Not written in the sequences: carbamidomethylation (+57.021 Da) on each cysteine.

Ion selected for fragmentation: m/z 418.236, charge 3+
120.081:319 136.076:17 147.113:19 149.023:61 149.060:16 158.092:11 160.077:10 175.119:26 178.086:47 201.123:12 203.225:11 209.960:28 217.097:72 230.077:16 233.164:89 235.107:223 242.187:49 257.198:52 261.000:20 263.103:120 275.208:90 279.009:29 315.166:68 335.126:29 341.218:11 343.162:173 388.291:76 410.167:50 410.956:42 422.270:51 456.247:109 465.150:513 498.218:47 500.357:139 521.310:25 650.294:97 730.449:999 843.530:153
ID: FDFLGGDIIKK
Certainty: near certain
PTMs: none
Theoretical neutral mass: 1251.6863 Da
Bond coverage: 6 of 10
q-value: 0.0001
Protein match: Aminomethyltransferase (CHLRE_03g193750v5, A0A2K3DYI9)
Residues: 311-321
Organism: Chlamydomonas reinhardtii
Measured neutral mass: 1251.686 Da
Fragment matches:
120.081 319 immonium F
136.076 17 ?
147.113 19 y1+
149.023 61 ?
149.060 16 ?
158.092 11 ?
160.077 10 ?
175.119 26 ?
178.086 47 ?
201.123 12 ?
203.225 11 ?
209.960 28 ?
217.097 72 ?
230.077 16 int(GGD)
233.164 89 ?
235.107 223 a2+
242.187 49 int(IK)
257.198 52 y2-H2O+
261.000 20 ?
263.103 120 b2+
275.208 90 y2+
279.009 29 ?
315.166 68 ?
335.126 29 ?
341.218 11 ?
343.162 173 int(LGGD)
388.291 76 y3+
410.167 50 b3+
410.956 42 ?
422.270 51 y8++
456.247 109 ?
465.150 513 ?
498.218 47 ?
500.357 139 ?
521.310 25 ?
650.294 97 ?
730.449 999 y7+
843.530 153 y8+

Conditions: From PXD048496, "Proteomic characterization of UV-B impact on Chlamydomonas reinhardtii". The sample analysed here came from Chlamydomonas reinhardtii. Recorded for this sample: material: cells, membrane-enriched pellet; treatment: UV-B; time: 16 h; medium: High Salt Medium. Proteins were subjected to digestion with trypsin. Recorded on Q Exactive HF.